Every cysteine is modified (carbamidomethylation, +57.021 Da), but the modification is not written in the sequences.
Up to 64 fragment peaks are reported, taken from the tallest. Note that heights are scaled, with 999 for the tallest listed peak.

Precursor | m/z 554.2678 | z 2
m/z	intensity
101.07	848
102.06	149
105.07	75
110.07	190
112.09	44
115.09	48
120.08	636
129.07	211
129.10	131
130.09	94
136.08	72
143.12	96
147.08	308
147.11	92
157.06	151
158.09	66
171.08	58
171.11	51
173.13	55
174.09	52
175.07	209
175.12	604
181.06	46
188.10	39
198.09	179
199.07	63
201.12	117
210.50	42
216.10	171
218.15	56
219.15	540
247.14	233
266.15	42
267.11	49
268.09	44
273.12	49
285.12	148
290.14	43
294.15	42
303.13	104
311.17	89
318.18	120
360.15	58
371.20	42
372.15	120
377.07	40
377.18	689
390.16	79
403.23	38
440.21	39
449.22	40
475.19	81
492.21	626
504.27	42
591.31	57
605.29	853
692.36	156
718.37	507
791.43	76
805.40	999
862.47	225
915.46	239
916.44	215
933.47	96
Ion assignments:
mz,ion
147.08,y1
492.21,y5
605.29,y6
718.37,y7
805.40,y8
933.47,y9
175.07,b2
303.13,b3
390.16,b4
129.07,y1-H2O
915.46,y9-H2O
916.44,y9-NH3
157.06,b2-H2O
285.12,b3-H2O
372.15,b4-H2O
101.07,immonium Q
Call: SSQSLLSSGNQ
Confidence: 0.99
Modifications: none
Chemical formula: C43H74N14O20
Monoisotopic mass: 1106.5204 Da
Intensity explained: 49%
Bond coverage: 6 of 10
Precursor neutral mass: 1106.521 Da
Peptide ends: one end was not made by the enzyme
Order not fixed by the main ion series: S7-N10

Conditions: Sample organism: Rattus norvegicus. Conditions of this sample: material: primary hippocampal neurons, immunoprecipitate; time: 10 days in vitro. Proteolytic enzyme: trypsin. The instrument in this experiment was Q Exactive HF-X. Fragment peaks have been charge-reduced to 1+ wherever their charge could be determined.